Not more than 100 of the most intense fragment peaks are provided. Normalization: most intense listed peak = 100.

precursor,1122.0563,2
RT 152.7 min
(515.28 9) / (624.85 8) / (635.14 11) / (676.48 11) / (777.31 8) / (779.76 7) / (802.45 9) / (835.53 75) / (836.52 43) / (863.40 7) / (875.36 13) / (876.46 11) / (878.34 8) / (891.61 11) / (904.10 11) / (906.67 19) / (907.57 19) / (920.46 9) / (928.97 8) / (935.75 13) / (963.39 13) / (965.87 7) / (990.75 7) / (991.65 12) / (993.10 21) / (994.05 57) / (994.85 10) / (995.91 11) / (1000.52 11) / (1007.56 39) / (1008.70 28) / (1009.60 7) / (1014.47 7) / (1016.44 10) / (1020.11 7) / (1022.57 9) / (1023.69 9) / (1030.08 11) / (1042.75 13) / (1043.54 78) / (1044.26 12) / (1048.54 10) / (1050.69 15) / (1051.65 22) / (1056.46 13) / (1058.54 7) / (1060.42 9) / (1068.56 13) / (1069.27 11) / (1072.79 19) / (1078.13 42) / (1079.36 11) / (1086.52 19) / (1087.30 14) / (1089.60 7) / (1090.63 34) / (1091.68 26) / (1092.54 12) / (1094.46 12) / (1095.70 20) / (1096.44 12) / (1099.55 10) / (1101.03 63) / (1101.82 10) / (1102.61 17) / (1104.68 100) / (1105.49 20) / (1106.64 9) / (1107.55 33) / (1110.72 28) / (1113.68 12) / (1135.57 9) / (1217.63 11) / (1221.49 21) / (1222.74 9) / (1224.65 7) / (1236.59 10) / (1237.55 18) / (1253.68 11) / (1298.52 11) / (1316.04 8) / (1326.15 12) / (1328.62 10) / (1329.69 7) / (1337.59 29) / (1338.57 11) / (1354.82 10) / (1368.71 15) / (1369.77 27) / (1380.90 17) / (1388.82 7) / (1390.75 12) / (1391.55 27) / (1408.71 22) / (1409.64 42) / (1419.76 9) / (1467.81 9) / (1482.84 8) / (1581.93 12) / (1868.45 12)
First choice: GADC(+57.02)C(+57.02)VLVFDVTAPNTFK(+229.16), secure
Elemental formula: C96[13C]4H156N23[15N]O30S2
Monoisotopic mass: 2242.0965 Da
Precursor error: +0.7 ppm
Share of listed intensity explained: 21%
Protein's organism: Mus musculus
Neutral mass: 2242.098 Da
Order taken from the database: G1-D3, C5-L7, P14-K18
Interpreted peaks: 835.53 = y5, 836.52 = y5+i, 1007.56 = y7, 1337.59 = b12, 1008.70 = y7+i, 1408.71 = b13, 906.67 = y6, 1368.71 = y10, 875.36 = b8, 635.14 = a6, 1338.57 = b12+i, 1000.52 = y15(2+), 1236.59 = b11, 920.46 = y14(2+), 1467.81 = y11, 1022.57 = b9, 1106.64 = y8, 1089.60 = y8-NH3

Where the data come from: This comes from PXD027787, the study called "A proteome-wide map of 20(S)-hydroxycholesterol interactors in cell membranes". The sample under study is from Mus musculus. Recorded for this sample: strain: NIH3T3; material: cell lysate; extract: biotinylated 20(S)-hydroxycholesterol probe pulldown; method: TMT6plex labelling, real-time search. Proteins were digested with trypsin. Fragmentation mode: CID. Expect fragment mass errors of up to 0.5 m/z.